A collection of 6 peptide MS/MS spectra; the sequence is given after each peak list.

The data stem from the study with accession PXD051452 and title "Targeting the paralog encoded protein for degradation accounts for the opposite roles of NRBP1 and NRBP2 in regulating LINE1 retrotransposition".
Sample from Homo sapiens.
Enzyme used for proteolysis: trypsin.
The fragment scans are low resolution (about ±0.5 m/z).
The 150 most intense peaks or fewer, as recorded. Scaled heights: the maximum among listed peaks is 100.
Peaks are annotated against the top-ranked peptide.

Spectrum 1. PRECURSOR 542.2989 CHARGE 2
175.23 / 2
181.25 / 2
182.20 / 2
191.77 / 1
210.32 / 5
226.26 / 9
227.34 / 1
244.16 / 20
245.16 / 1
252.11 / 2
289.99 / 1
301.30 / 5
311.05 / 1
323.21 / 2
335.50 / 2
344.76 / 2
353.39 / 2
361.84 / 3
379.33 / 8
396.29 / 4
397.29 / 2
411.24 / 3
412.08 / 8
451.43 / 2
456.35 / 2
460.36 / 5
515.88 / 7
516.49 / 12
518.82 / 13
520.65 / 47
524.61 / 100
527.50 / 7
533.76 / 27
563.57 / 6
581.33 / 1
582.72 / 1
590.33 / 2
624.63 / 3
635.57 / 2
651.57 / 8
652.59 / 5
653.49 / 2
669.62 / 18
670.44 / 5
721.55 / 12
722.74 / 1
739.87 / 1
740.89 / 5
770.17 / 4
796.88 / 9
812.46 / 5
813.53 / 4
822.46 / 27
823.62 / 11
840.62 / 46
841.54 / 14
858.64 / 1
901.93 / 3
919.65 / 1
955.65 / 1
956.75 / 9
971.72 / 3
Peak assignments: [(226.26, "b(2)-H2O+ or y(2)-H2O+"), (244.16, "y(2)+ or b(2)+"), (721.55, "b(7)-H2O+"), (722.74, "b(7)-H2O+ 13C"), (812.46, "a(8)+"), (822.46, "b(8)-H2O+ or y(8)-H2O+"), (840.62, "y(8)+"), (841.54, "y(8)+ 13C")]
Proposed sequence: SRHLSASTPK
Confidence: high
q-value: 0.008
From protein: Protein capicua homolog (CIC, Q96RK0)
Species: Homo sapiens
Precursor neutral mass: 1082.583 Da

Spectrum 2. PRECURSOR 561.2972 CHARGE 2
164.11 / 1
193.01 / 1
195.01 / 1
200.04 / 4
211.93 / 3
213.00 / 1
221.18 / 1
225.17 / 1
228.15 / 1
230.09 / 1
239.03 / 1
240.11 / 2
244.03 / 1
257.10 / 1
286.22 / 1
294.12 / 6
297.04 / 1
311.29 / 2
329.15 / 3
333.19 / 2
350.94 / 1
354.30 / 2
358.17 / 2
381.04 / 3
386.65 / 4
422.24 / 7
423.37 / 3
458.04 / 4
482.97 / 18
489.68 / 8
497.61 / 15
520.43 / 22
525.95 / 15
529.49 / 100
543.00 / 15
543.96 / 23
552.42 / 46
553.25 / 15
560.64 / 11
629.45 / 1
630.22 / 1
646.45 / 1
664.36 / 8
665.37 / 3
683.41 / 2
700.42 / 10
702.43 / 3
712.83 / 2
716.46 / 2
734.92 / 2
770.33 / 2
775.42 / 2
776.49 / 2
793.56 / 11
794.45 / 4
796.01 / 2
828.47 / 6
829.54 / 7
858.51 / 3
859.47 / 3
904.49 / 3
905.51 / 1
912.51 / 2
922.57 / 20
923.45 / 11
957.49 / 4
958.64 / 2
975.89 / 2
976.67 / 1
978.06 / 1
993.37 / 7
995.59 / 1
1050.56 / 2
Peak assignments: [(200.04, "b(2)+"), (294.12, "y(2)+"), (311.29, "b(3)-H2O+"), (329.15, "b(3)+"), (422.24, "y(3)+"), (458.04, "b(4)+"), (525.95, "y(8)++"), (552.42, "precursor-H2O++"), (664.36, "y(5)+"), (665.37, "y(5)+ 13C"), (700.42, "b(6)+"), (775.42, "y(6)-H2O+"), (776.49, "y(6)-NH3+"), (793.56, "y(6)+"), (794.45, "y(6)+ 13C"), (828.47, "b(7)+"), (904.49, "y(7)-H2O+"), (922.57, "y(7)+"), (923.45, "y(7)+ 13C"), (957.49, "b(8)-H2O+"), (958.64, "b(8)-H2O+ 13C"), (1050.56, "y(8)+")]
Proposed sequence: AKEELEKM(+15.99)K
Confidence: very high
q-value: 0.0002
From protein: MICOS complex subunit MIC60 (IMMT, Q16891)
Species: Homo sapiens
Precursor neutral mass: 1120.580 Da

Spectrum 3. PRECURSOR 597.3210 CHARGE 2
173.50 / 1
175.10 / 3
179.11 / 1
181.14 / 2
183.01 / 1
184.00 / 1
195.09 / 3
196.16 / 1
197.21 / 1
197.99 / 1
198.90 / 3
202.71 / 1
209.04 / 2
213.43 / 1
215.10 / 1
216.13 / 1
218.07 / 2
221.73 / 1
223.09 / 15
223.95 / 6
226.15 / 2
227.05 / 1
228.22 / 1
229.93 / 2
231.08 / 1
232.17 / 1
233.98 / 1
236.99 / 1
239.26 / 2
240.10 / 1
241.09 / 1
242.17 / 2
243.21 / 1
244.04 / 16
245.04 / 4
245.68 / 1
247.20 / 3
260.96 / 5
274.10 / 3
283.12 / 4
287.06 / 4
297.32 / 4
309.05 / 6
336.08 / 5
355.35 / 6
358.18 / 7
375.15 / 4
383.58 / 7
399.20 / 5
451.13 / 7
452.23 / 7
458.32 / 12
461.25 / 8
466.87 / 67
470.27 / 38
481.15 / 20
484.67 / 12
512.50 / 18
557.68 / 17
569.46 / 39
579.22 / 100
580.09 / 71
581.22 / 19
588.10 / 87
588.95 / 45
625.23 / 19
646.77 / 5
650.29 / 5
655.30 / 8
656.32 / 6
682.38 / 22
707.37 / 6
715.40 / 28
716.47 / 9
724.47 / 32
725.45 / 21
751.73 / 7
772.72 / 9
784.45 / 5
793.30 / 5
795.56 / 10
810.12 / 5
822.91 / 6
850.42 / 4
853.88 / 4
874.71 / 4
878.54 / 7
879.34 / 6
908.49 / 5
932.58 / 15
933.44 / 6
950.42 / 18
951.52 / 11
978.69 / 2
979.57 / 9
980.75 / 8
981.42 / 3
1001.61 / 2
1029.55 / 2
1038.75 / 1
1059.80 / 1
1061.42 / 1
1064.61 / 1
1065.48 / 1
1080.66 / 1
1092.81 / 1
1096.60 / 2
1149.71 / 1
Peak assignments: [(244.04, "y(2)+ or b(2)-H2O+"), (399.20, "b(3)+"), (452.23, "y(4)-H2O+"), (466.87, "y(8)++"), (470.27, "y(4)+"), (512.50, "b(4)+"), (569.46, "y(5)+"), (588.10, "precursor-H2O++"), (625.23, "b(5)+"), (682.38, "y(6)+"), (724.47, "b(6)+"), (795.56, "y(7)+"), (932.58, "y(8)+"), (933.44, "y(8)+ 13C"), (950.42, "b(8)+"), (951.52, "b(8)+ 13C")]
Proposed sequence: C(+57.02)THLIVPEPK
Confidence: very high
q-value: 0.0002
From protein: PAX-interacting protein 1 (PAXIP1, Q6ZW49)
Species: Homo sapiens
Precursor neutral mass: 1192.627 Da

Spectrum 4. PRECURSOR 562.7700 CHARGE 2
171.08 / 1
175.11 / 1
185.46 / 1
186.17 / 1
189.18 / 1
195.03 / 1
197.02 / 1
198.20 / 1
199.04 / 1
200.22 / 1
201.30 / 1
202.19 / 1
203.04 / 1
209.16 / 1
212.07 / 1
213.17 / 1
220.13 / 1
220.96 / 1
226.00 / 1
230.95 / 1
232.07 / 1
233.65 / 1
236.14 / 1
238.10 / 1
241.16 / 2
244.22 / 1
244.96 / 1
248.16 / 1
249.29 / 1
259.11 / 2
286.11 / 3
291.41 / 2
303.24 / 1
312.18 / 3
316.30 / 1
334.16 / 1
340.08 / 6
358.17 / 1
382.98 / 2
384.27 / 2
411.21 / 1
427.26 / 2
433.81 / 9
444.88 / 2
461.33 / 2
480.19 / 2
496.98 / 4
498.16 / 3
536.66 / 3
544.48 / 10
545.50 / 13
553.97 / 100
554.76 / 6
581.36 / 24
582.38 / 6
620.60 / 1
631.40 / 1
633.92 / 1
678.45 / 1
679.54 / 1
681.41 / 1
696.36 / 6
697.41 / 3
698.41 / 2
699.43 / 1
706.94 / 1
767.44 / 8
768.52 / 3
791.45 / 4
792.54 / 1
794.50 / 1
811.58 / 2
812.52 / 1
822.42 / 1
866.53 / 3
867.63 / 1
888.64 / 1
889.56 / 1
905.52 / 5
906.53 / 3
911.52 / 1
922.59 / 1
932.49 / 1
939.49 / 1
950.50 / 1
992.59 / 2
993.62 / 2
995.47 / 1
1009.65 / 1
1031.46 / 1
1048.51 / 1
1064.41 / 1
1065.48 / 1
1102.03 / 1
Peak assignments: [(259.11, "b(2)+"), (291.41, "y(5)++"), (312.18, "y(2)+"), (433.81, "y(8)++"), (544.48, "b(5)+"), (553.97, "precursor-H2O++"), (581.36, "y(5)+"), (582.38, "y(5)+ 13C"), (696.36, "y(6)+"), (697.41, "y(6)+ 13C"), (767.44, "y(7)+"), (768.52, "y(7)+ 13C"), (866.53, "y(8)+"), (867.63, "y(8)+ 13C")]
Proposed sequence: EEVADPTAHR
Confidence: very high
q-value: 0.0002
From protein: KN motif and ankyrin repeat domain-containing protein 2 (KANK2, Q63ZY3)
Species: Homo sapiens
Precursor neutral mass: 1123.525 Da

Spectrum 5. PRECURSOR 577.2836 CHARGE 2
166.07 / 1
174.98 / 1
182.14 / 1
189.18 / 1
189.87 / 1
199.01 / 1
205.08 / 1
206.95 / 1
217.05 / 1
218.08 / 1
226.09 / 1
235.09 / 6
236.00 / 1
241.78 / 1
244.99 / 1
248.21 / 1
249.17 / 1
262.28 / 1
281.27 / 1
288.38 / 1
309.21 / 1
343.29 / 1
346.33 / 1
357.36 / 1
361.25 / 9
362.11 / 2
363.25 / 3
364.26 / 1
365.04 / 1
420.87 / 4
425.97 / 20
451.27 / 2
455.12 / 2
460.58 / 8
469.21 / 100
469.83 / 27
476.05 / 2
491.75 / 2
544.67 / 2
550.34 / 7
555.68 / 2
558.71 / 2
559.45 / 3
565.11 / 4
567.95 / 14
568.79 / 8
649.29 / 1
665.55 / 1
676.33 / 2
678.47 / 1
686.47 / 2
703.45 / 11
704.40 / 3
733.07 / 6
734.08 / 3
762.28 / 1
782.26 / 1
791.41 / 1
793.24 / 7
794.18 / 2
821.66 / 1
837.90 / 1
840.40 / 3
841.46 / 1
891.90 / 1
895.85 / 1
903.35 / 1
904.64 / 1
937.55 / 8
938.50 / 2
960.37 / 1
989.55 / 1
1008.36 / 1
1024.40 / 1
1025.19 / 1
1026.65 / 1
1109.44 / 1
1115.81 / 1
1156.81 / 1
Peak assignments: [(361.25, "y(3)+"), (362.11, "y(3)+ 13C"), (420.87, "y(7)++"), (451.27, "b(4)+"), (460.58, "y(8)-H2O++"), (469.21, "y(8)++"), (476.05, "y(4)+"), (567.95, "precursor-H2O++"), (703.45, "y(6)+"), (704.40, "y(6)+ 13C"), (793.24, "b(7)+"), (794.18, "b(7)+ 13C"), (840.40, "y(7)+"), (841.46, "y(7)+ 13C"), (937.55, "y(8)+"), (938.50, "y(8)+ 13C")]
Proposed sequence: SEPHQVDVSR
Confidence: very high
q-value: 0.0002
From protein: TAF5-like RNA polymerase II p300/CBP-associated factor-associated factor 65 kDa subunit 5L (TAF5L, O75529)
Species: Homo sapiens
Precursor neutral mass: 1152.553 Da

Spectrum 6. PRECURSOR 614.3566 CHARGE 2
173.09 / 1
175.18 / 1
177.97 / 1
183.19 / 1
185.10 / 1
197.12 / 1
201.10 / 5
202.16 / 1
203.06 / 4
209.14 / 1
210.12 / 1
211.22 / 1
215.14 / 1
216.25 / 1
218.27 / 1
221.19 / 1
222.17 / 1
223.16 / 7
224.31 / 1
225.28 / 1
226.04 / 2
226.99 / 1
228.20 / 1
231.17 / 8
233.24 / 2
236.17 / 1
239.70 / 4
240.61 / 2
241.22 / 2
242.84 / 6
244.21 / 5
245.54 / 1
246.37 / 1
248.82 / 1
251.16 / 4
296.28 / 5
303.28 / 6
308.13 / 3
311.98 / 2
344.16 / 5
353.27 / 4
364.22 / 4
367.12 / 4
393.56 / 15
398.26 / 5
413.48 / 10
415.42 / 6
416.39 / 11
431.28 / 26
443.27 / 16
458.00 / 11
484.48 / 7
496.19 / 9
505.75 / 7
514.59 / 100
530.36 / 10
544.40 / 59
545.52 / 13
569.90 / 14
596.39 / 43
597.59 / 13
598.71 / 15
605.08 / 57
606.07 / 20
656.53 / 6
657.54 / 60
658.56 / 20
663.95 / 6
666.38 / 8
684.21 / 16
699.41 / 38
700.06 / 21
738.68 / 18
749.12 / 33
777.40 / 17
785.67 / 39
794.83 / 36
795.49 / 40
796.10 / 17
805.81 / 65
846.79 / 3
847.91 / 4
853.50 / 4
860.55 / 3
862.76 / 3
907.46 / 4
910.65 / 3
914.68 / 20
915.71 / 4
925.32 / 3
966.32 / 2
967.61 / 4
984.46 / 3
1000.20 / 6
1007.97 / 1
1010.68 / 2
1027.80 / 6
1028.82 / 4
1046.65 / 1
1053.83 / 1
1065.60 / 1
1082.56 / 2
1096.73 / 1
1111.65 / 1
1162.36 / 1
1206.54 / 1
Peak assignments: [(201.10, "b(2)+"), (296.28, "b(3)-H2O+"), (303.28, "y(2)+"), (393.56, "y(6)++"), (413.48, "y(3)-H2O+"), (415.42, "a(4)+"), (431.28, "y(3)+"), (443.27, "b(4)+"), (458.00, "y(7)++"), (514.59, "y(8)++"), (544.40, "y(4)+"), (545.52, "y(4)+ 13C"), (569.90, "y(9)-H2O++"), (605.08, "precursor-H2O++"), (656.53, "a(6)+"), (657.54, "y(5)+"), (658.56, "y(5)+ 13C"), (666.38, "b(6)-H2O+"), (785.67, "y(6)+"), (907.46, "b(8)-H2O+"), (914.68, "y(7)+"), (915.71, "y(7)+ 13C"), (1027.80, "y(8)+"), (1028.82, "y(8)+ 13C")]
Proposed sequence: AELEKLIQQR
Confidence: very high
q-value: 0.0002
From protein: Sterile alpha motif domain-containing protein 1 (SAMD1, Q6SPF0)
Species: Homo sapiens
Precursor neutral mass: 1226.699 Da